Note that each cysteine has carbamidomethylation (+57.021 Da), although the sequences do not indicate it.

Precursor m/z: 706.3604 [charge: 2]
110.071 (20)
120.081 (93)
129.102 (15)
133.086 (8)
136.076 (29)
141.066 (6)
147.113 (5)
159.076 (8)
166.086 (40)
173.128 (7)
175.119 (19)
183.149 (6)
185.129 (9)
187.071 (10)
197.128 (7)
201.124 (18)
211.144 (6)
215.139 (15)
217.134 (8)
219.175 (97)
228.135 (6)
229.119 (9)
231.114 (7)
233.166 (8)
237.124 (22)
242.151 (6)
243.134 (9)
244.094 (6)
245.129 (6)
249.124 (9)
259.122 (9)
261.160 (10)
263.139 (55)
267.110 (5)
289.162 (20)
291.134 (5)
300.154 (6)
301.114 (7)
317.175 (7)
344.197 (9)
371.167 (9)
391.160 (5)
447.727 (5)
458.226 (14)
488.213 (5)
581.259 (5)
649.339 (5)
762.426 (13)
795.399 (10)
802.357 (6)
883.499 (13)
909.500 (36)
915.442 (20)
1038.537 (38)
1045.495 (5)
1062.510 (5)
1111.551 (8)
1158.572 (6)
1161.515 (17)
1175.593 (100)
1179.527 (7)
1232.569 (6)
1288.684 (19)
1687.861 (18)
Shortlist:
1. ISEQLTNEFIAF | almost certain, 99%
Molecular formula: C65H98N14O21 | Calculated monoisotopic mass: 1410.7031 Da | Mass error: +2.2 ppm | Backbone bonds with an ion: 6 of 11 | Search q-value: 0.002 | Peptide ends: one end was not made by the enzyme
Labelled peaks:
120.081 imm(F)
166.086 y(1)
173.128 a(2)
201.124 b(2)
237.124 y(2)
391.160 int NEF
458.226 b(4)
915.442 b(8)
1062.510 b(9)
1158.572 b(10)-NH3
1175.593 b(10)

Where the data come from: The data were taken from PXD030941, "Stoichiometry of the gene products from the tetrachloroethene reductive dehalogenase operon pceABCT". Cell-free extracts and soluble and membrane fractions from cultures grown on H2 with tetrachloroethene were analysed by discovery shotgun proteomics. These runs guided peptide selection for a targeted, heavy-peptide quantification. Enzymatic digestion was performed using trypsin. The instrument used was Orbitrap Exploris 480.